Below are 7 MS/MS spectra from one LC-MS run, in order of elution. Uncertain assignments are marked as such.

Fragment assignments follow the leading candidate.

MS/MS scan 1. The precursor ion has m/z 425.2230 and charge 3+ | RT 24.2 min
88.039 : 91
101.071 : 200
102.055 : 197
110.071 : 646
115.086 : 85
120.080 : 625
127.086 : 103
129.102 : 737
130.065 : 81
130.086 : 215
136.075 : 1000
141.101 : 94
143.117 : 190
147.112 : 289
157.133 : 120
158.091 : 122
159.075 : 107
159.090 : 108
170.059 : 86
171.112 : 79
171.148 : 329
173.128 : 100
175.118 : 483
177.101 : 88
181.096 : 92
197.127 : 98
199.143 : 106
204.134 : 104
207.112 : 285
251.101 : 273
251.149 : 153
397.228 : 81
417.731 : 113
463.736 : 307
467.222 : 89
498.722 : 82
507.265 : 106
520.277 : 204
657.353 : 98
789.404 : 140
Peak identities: 175.118: y1; 789.404: y6; 463.736: y7^2; 520.277: y8^2; 158.091: y1-17; 207.112: a2; 102.055: imm. E; 110.071: imm. H; 136.075: imm. Y
Suggested sequence: AYLHEE[Carbamidomethyl]SIVR
Probability: 20%
Close rivals: AYLHE[Carbamidomethyl]ESIVR 15%

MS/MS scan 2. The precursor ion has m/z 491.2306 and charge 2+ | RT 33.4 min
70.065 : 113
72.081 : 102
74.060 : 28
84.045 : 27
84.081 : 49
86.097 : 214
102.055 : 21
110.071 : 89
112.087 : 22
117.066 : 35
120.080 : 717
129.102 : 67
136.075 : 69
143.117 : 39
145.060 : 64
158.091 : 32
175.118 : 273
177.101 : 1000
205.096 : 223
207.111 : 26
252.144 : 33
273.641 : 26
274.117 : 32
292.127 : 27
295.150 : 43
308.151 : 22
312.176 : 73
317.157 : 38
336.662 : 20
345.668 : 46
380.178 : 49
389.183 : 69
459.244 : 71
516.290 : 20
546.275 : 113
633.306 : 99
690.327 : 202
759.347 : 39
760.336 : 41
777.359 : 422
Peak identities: 175.118: y1; 312.176: y2; 459.244: y3; 546.275: y4; 273.641: y4^2; 633.306: y5; 317.157: y5^2; 690.327: y6; 345.668: y6^2; 777.359: y7; 389.183: y7^2; 205.096: b2; 292.127: b3; 158.091: y1-17; 295.150: y2-17; 308.151: y5-18^2; 336.662: y6-18^2; 759.347: y7-18; 760.336: y7-17; 380.178: y7-18^2; 274.117: b3-18; 177.101: a2; 117.066: SG-28 internal; 145.060: SG internal; 110.071: imm. H; 112.087: imm. R-17; 120.080: imm. F
Suggested sequence: GFSGSSFHR
Probability: 99%

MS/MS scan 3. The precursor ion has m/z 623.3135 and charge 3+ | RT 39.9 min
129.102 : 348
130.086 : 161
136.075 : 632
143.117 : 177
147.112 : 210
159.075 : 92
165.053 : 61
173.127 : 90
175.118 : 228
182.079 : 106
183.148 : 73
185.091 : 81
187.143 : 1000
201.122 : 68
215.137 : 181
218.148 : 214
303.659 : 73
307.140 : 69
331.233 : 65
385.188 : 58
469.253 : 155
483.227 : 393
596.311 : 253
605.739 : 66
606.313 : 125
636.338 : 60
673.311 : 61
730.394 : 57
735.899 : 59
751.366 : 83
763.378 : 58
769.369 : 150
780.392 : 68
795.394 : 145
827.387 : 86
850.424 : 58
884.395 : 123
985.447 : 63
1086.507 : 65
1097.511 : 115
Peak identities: 147.112: y1; 218.148: y2; 331.233: y3; 827.387: y13^2; 215.137: b2; 129.102: y1-18; 130.086: y1-17; 201.122: y2-17; 795.394: y13-64^2; 187.143: a2; 136.075: imm. Y
Suggested sequence: TLNDM[Oxidation]RQEYEQLIAK
Probability: 30%
Close rivals: [Acetyl]-SIC[Carbamidomethyl]GHSM[Oxidation]GGHGALTLALK 20%

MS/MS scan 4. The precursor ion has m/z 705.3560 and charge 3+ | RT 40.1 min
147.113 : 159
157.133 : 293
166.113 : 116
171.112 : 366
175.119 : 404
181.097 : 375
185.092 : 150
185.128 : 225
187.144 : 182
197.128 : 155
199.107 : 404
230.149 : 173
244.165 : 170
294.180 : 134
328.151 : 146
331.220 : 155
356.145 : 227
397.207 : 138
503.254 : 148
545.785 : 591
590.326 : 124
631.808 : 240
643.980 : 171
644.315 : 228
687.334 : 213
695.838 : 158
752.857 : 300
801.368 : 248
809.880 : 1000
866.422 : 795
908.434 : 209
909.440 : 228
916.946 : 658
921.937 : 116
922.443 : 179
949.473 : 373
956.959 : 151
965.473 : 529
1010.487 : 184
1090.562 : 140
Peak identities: 175.119: y1; 331.220: y2; 166.113: y2^2; 1090.562: y8; 545.785: y8^2; 631.808: y10^2; 695.838: y11^2; 752.857: y12^2; 809.880: y13^2; 866.422: y14^2; 916.946: y15^2; 965.473: y16^2; 643.980: y16^3; 185.128: b2; 801.368: y13-17^2; 908.434: y15-17^2; 956.959: y16-17^2; 157.133: a2; 171.112: PT-28 internal; 181.097: PT-18 internal; 199.107: PT internal; 644.315: y16^3 M+1
Suggested sequence: IAPTINNQGDISVEW[Oxidation]ERR
Probability: 65%

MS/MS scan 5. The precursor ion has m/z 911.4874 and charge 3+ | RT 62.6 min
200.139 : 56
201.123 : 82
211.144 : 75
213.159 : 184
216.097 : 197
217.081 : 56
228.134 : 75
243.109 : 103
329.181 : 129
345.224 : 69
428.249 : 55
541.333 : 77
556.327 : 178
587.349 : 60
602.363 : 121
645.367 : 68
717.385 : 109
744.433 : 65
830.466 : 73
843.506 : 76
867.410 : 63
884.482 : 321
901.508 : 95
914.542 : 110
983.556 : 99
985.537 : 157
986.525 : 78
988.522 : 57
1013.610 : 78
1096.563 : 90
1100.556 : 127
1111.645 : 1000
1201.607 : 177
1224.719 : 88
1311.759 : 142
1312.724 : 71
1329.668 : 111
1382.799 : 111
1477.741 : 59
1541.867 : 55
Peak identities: 345.224: y3; 587.349: y5; 884.482: y8; 985.537: y9; 1100.556: y10; 1201.607: y11; 1329.668: y12; 645.367: b6; 744.433: b7; 843.506: b8; 914.542: b9; 1013.610: b10
Suggested sequence: KFGVNVVVAVNQFQTDTPAEIEAVR at M+1
Probability: 98%

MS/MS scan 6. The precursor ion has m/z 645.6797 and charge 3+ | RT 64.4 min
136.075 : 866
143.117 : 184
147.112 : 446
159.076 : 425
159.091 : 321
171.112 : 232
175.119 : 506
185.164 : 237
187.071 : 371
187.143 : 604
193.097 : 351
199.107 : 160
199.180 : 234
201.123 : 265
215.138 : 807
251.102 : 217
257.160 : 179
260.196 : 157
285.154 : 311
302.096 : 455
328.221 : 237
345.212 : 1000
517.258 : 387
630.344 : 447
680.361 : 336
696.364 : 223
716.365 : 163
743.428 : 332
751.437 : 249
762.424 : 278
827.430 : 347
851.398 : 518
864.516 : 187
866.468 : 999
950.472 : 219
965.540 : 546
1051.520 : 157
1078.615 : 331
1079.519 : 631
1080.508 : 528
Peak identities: 147.112: y1; 345.212: y3; 517.258: y5; 630.344: y6; 743.428: y7; 851.398: b6; 950.472: b7; 1079.519: b8; 193.097: a1; 1051.520: a8; 136.075: imm. Y
Suggested sequence: [Carbamidomethyl]-YFRPTEVELLLGDPTK
Probability: 40%
Close rivals: YFRPTE[Carbamidomethyl]VELLLGDPTK 25%

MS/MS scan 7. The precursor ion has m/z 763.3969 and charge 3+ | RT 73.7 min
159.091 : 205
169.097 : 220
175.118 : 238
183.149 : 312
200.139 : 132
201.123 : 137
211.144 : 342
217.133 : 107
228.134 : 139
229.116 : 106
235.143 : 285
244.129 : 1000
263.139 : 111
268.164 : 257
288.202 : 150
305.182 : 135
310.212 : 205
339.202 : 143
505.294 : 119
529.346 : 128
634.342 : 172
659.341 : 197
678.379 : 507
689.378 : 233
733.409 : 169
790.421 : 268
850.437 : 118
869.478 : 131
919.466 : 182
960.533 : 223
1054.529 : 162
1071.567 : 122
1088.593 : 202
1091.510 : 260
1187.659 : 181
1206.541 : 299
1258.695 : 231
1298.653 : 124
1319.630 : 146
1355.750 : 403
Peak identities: 175.118: y1; 288.202: y2; 529.346: y4; 689.378: y5; 790.421: y6; 919.466: y7; 1091.510: y9; 1206.541: y10; 1319.630: y11; 263.139: b2; 659.341: b6; 869.478: b8; 235.143: a2; 310.212: PLV internal
Suggested sequence: YVGEPIPLVLDGDETC[Carbamidomethyl]LQLR at M+1
Probability: 99%

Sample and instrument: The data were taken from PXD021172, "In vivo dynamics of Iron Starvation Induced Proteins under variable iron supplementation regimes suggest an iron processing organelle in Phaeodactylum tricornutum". Sampled organism(s): Phaeodactylum tricornutum. The study follows the in vivo localisation of fluorescently tagged iron starvation induced proteins in the diatom Phaeodactylum tricornutum under different iron sources and iron status. A global proteomic analysis compared iron-deficient cells with iron-deficient cells exposed to the siderophore-analogue gallium-desferrichrome (Ga(III)-DFCH) to identify cellular responses to siderophores. Recorded for this sample: material: cells. The peptides result from digestion with trypsin. Acquisition was done on Q Exactive Plus.